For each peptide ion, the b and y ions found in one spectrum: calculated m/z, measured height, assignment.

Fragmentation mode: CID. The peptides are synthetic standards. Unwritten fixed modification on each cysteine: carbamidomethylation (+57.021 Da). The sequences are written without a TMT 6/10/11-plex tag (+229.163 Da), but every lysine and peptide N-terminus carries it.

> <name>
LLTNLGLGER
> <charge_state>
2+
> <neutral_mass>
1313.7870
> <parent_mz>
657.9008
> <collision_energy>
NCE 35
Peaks
[304.162, 1] <y(2)>
[343.254, 63] <b(1)>
[361.183, 6] <y(3)>
[456.338, 41] <b(2)>
[474.267, 6] <y(4)>
[531.289, 21] <y(5)>
[557.386, 20] <b(3)>
[644.373, 15] <y(6)>
[671.429, 34] <b(4)>
[758.416, 23] <y(7)>
[784.513, 36] <b(5)>
[841.534, 51] <b(6)>
[859.463, 69] <y(8)>
[954.619, 45] <b(7)>
[972.547, 100] <y(9)>
[1011.640, 15] <b(8)>
[1140.683, 51] <b(9)>

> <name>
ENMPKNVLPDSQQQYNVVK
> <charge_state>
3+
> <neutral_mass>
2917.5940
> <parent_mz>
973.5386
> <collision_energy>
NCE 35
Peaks
[359.213, 16] <b(1)>
[376.276, 58] <y(1)>
[473.256, 26] <b(2)>
[475.344, 55] <y(2)>
[529.807, 13] <b(5)++>
[574.413, 26] <y(3)>
[586.829, 55] <b(6)++>
[604.296, 32] <b(3)>
[688.456, 58] <y(4)>
[701.349, 6] <b(4)>
[767.907, 23] <y(11)++>
[842.461, 32] <b(11)++>
[851.519, 74] <y(5)>
[873.983, 6] <y(13)++>
[906.490, 26] <b(12)++>
[931.004, 10] <y(14)++>
[979.577, 29] <y(6)>
[1034.548, 68] <b(14)++>
[1058.607, 16] <b(5)>
[1107.636, 29] <y(7)>
[1109.633, 3] <y(15)++>
[1116.080, 19] <b(15)++>
[1158.160, 26] <y(16)++>
[1173.102, 32] <b(16)++>
[1222.636, 3] <b(17)++>
[1223.680, 45] <y(17)++>
[1235.695, 10] <y(8)>
[1271.718, 52] <b(7)>
[1322.727, 94] <y(9)>
[1384.802, 87] <b(8)>
[1437.754, 6] <y(10)>
[1534.806, 100] <y(11)>
[1596.882, 10] <b(10)>
[1647.890, 13] <y(12)>

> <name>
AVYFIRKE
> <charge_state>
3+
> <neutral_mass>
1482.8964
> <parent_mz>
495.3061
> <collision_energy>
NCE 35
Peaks
[253.163, 5] <y(2)++>
[301.207, 21] <b(1)>
[331.213, 8] <y(3)++>
[387.755, 10] <y(4)++>
[400.276, 49] <b(2)>
[461.290, 13] <y(5)++>
[490.300, 3] <b(6)++>
[505.318, 77] <y(2)>
[542.821, 18] <y(6)++>
[563.339, 100] <b(3)>
[592.355, 36] <y(7)++>
[661.419, 10] <y(3)>
[710.407, 97] <b(4)>
[823.492, 21] <b(5)>
[979.593, 3] <b(6)>
[1084.635, 3] <y(6)>

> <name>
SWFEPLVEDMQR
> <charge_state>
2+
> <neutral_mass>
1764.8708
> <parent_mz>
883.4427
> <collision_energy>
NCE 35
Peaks
[303.178, 1] <y(2)>
[317.202, 12] <b(1)>
[434.218, 47] <y(3)>
[503.282, 22] <b(2)>
[549.245, 18] <y(4)>
[632.306, 1] <y(10)++>
[650.350, 29] <b(3)>
[678.288, 8] <y(5)>
[777.356, 7] <y(6)>
[779.393, 90] <b(4)>
[876.445, 1] <b(5)>
[890.440, 2] <y(7)>
[987.493, 100] <y(8)>
[989.529, 24] <b(6)>
[1088.598, 18] <b(7)>
[1116.535, 20] <y(9)>
[1217.640, 16] <b(8)>
[1263.604, 25] <y(10)>
[1332.667, 40] <b(9)>
[1449.683, 16] <y(11)>
[1463.708, 4] <b(10)>
[1591.766, 6] <b(11)>

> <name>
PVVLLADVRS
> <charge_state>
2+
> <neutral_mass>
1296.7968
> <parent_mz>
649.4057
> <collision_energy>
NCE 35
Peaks
[262.151, 9] <y(2)>
[330.687, 3] <y(6)++>
[361.219, 58] <y(3)>
[426.291, 33] <b(2)>
[436.764, 3] <y(8)++>
[476.246, 9] <y(4)>
[486.298, 6] <y(9)++>
[525.360, 70] <b(3)>
[547.283, 100] <y(5)>
[596.884, 9] <b(9)++>
[638.444, 39] <b(4)>
[660.367, 18] <y(6)>
[751.528, 36] <b(5)>
[773.452, 39] <y(7)>
[822.565, 27] <b(6)>
[872.520, 33] <y(8)>
[937.592, 94] <b(7)>
[971.588, 18] <y(9)>

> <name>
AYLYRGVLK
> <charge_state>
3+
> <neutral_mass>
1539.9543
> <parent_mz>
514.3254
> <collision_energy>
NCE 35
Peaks
[188.642, 3] <y(1)++>
[245.184, 5] <y(2)++>
[294.718, 2] <y(3)++>
[301.207, 9] <b(1)>
[376.276, 63] <y(1)>
[401.279, 6] <y(5)++>
[448.763, 100] <b(5)++>
[464.271, 16] <b(2)>
[477.274, 15] <b(6)++>
[482.811, 9] <y(6)++>
[489.360, 78] <y(2)>
[526.808, 13] <b(7)++>
[539.353, 8] <y(7)++>
[577.355, 47] <b(3)>
[583.350, 23] <b(8)++>
[588.428, 16] <y(3)>
[620.884, 44] <y(8)++>
[645.450, 85] <y(4)>
[740.418, 25] <b(4)>
[1052.609, 1] <b(7)>

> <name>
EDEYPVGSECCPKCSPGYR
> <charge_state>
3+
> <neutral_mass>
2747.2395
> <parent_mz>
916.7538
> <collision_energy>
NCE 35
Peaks
[338.182, 1] <y(2)>
[359.213, 11] <b(1)>
[395.204, 1] <y(3)>
[474.240, 58] <b(2)>
[492.257, 14] <y(4)>
[548.792, 2] <y(7)++>
[579.289, 11] <y(5)>
[597.319, 21] <y(8)++>
[603.282, 49] <b(3)>
[677.334, 11] <y(9)++>
[739.319, 17] <y(6)>
[757.349, 42] <y(10)++>
[766.346, 62] <b(4)>
[821.870, 6] <y(11)++>
[863.398, 9] <b(5)>
[865.387, 12] <y(12)++>
[893.897, 29] <y(13)++>
[943.431, 5] <y(14)++>
[962.467, 21] <b(6)>
[991.958, 100] <y(15)++>
[1005.471, 13] <b(13)++>
[1019.488, 11] <b(7)>
[1073.490, 53] <y(16)++>
[1085.486, 12] <b(14)++>
[1096.577, 3] <y(7)>
[1106.520, 8] <b(8)>
[1129.002, 43] <b(15)++>
[1138.011, 57] <y(17)++>
[1177.529, 5] <b(16)++>
[1193.630, 20] <y(8)>
[1195.524, 26] <y(18)++>
[1206.040, 7] <b(17)++>
[1235.563, 12] <b(9)>
[1287.571, 18] <b(18)++>
[1353.661, 6] <y(9)>
[1395.594, 3] <b(10)>
[1513.691, 5] <y(10)>
[1555.624, 3] <b(11)>
[1642.734, 1] <y(11)>
[1729.766, 1] <y(12)>
[1786.787, 3] <y(13)>
[1982.908, 1] <y(15)>

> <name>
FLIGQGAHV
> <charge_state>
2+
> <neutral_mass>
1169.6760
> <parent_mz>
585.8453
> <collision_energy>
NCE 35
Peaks
[255.145, 19] <y(2)>
[326.182, 2] <y(3)>
[377.239, 4] <b(1)>
[383.204, 4] <y(4)>
[490.323, 8] <b(2)>
[527.306, 100] <b(8)++>
[568.284, 8] <y(6)>
[603.407, 11] <b(3)>
[660.428, 4] <b(4)>
[681.368, 3] <y(7)>
[788.487, 13] <b(5)>
[794.452, 3] <y(8)>
[845.508, 13] <b(6)>
[916.545, 88] <b(7)>

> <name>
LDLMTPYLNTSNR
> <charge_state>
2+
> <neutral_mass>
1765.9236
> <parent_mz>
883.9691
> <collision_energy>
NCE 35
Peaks
[343.254, 15] <b(1)>
[376.194, 4] <y(3)>
[458.281, 100] <b(2)>
[477.242, 4] <y(4)>
[571.365, 37] <b(3)>
[591.284, 7] <y(5)>
[702.406, 43] <b(4)>
[704.369, 9] <y(6)>
[803.453, 51] <b(5)>
[867.432, 11] <y(7)>
[900.506, 1] <b(6)>
[964.485, 72] <y(8)>
[1063.570, 12] <b(7)>
[1065.532, 38] <y(9)>
[1176.654, 13] <b(8)>
[1196.573, 30] <y(10)>
[1290.697, 7] <b(9)>
[1309.657, 68] <y(11)>
[1391.744, 4] <b(10)>
[1424.684, 24] <y(12)>
[1478.776, 2] <b(11)>
[1592.819, 8] <b(12)>

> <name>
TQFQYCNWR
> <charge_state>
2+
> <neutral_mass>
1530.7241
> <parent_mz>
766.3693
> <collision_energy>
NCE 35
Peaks
[318.140, 1] <y(4)++>
[331.218, 18] <b(1)>
[361.198, 8] <y(2)>
[459.276, 42] <b(2)>
[475.241, 12] <y(3)>
[601.264, 11] <y(8)++>
[606.345, 32] <b(3)>
[635.272, 25] <y(4)>
[734.403, 100] <b(4)>
[798.335, 31] <y(5)>
[897.467, 54] <b(5)>
[926.394, 38] <y(6)>
[1057.497, 30] <b(6)>
[1073.462, 55] <y(7)>
[1171.540, 61] <b(7)>
[1201.521, 44] <y(8)>
[1357.620, 24] <b(8)>

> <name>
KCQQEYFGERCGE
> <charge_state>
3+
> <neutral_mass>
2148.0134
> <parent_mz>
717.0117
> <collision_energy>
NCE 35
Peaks
[294.218, 5] <b(1)++>
[365.113, 5] <y(3)>
[374.233, 9] <b(2)++>
[438.262, 25] <b(3)++>
[502.292, 52] <b(4)++>
[521.214, 35] <y(4)>
[566.813, 100] <b(5)++>
[587.428, 10] <b(1)>
[637.759, 9] <y(10)++>
[648.345, 58] <b(6)++>
[650.256, 6] <y(5)>
[701.788, 4] <y(11)++>
[707.278, 17] <y(6)>
[721.879, 23] <b(7)++>
[747.459, 2] <b(2)>
[750.389, 26] <b(8)++>
[814.911, 51] <b(9)++>
[854.346, 41] <y(7)>
[875.517, 11] <b(3)>
[892.961, 4] <b(10)++>
[972.977, 2] <b(11)++>
[1001.487, 3] <b(12)++>
[1003.576, 4] <b(4)>
[1017.409, 48] <y(8)>
[1132.619, 5] <b(5)>
[1146.452, 17] <y(9)>
[1274.511, 7] <y(10)>
[1295.682, 2] <b(6)>
[1402.569, 2] <y(11)>
[1562.600, 5] <y(12)>